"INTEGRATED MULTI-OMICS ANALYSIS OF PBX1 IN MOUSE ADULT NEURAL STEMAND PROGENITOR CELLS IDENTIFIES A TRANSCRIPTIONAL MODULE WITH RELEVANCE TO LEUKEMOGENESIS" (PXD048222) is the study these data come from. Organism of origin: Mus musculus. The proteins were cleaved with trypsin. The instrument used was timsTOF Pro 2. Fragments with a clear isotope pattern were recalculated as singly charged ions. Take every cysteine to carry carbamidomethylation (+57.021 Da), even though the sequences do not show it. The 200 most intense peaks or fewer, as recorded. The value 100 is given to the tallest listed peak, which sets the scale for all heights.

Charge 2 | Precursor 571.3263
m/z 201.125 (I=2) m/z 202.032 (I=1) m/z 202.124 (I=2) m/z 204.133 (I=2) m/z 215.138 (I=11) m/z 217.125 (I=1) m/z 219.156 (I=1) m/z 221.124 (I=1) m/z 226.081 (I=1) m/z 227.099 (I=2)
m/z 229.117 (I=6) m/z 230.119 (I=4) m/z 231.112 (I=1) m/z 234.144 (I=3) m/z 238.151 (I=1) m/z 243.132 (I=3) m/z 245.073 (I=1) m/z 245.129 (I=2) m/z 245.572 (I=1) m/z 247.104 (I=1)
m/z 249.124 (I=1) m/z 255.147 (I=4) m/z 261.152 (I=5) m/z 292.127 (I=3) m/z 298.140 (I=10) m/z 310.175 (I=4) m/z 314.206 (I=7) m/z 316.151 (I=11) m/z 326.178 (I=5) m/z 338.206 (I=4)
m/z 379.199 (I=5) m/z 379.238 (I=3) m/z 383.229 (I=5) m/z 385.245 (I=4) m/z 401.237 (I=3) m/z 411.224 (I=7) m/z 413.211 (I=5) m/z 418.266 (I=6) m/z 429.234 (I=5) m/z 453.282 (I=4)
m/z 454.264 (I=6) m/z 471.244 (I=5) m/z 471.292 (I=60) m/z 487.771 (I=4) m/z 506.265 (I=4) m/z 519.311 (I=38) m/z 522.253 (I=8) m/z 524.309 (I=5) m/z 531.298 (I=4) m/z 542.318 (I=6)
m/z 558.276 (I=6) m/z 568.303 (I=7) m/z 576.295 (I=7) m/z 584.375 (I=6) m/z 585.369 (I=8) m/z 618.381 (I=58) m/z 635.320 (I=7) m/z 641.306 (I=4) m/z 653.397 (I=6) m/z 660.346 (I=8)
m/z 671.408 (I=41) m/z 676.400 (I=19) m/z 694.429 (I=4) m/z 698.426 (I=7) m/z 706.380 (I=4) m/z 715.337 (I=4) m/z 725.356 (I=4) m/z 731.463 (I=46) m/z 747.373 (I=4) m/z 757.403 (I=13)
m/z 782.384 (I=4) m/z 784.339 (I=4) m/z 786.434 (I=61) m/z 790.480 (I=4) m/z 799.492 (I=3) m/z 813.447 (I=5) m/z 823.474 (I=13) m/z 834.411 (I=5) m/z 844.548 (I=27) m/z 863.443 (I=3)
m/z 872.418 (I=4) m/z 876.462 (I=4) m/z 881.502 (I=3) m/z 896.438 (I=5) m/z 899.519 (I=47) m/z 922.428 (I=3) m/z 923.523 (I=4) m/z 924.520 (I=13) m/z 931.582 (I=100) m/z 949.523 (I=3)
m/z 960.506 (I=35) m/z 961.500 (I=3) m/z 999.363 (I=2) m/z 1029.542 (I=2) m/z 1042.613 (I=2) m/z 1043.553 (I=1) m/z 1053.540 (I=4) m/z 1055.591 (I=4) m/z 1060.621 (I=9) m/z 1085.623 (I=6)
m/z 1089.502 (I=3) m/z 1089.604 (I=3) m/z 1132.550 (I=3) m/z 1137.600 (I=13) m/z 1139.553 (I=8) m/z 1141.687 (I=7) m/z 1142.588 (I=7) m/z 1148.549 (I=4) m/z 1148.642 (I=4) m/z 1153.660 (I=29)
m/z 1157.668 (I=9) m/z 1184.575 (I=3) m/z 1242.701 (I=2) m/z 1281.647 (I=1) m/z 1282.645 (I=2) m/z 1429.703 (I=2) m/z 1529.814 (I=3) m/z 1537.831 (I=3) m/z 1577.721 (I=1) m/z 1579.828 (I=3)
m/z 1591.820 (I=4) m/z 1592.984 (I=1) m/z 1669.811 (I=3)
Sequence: ELLDSLPLNK [99%]
Modified residues: none; Molecular formula: C51H88N12O17; Theoretical neutral mass: 1140.6390 Da; Mass error: -0.9 ppm; Backbone bonds with an ion: 6 of 9; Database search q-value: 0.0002; Protein: Cell division cycle protein 16 homolog (Cdc16, Q8R349); Position in protein: 183-192; Organism: Mus musculus; Observed mass: 1140.638 Da; Stretches of unproven order: E1-L2, P7-L8, N9-K10
Fragment annotation: 215.138 [a2], 243.132 [b2], 261.152 [y2], 298.140 [int(LDS-H2O)], 316.151 [int(LDS)], 338.206 [b3-H2O], 429.234 [int(LLDS)], 453.282 [y4-H2O], 454.264 [y4-NH3], 471.244 [b4], 471.292 [y4], 558.276 [b5], 584.375 [y5], 653.397 [y6-H2O], 671.408 [y6], 786.434 [y7], 881.502 [b8], 899.519 [y8]